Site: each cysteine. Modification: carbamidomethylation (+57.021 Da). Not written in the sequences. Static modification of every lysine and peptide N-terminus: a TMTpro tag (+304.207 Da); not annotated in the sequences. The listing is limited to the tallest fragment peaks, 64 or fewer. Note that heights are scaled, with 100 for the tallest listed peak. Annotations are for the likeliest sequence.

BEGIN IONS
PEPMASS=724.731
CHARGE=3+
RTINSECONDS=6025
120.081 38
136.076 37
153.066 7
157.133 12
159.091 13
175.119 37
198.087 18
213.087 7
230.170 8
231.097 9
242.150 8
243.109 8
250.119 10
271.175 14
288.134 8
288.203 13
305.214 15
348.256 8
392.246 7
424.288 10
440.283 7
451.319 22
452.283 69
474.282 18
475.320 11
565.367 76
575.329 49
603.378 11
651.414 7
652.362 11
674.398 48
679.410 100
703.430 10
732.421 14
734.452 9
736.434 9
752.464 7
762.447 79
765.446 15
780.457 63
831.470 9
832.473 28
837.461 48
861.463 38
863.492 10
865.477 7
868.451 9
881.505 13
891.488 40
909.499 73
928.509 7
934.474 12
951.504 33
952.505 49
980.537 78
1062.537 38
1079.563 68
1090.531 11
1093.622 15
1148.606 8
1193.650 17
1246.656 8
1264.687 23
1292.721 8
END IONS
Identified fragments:
175.119 → y1
288.203 → y2
474.282 → y3
575.329 → y4
674.398 → y5
837.461 → y6
951.504 → y7
1079.563 → y8
452.283 → b1
565.367 → b2
679.410 → b3
780.457 → b4
909.499 → b5
980.537 → b6
1093.622 → b7
271.175 → y2-NH3
934.474 → y7-NH3
1062.537 → y8-NH3
1246.656 → y10-NH3
762.447 → b4-H2O
891.488 → b5-H2O
424.288 → a1
651.414 → a3
752.464 → a4
881.505 → a5
213.087 → int(TE-H2O)
231.097 → int(TE)
242.150 → int(LQ)
243.109 → int(QN)
288.134 → int(TW)
120.081 → F immonium
136.076 → Y immonium
159.091 → W immonium
305.214 → cleaved tag
Match: FLNTEALQNYVTWLR (confidence 99%)
Chemical formula: C95[13C]7H155N23[15N]2O27 | Monoisotopic mass: 2171.1700 Da | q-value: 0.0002 | Source protein: Myb-binding protein 1A (Mybbp1a, O35821) | Precursor neutral mass: 2171.171 Da | Order not fixed by the main ion series: none

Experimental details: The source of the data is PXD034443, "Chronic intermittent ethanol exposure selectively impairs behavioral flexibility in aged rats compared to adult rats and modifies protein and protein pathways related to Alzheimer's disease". Taxonomy: Rattus norvegicus. The protease here was trypsin. Analysis was carried out on Q Exactive HF.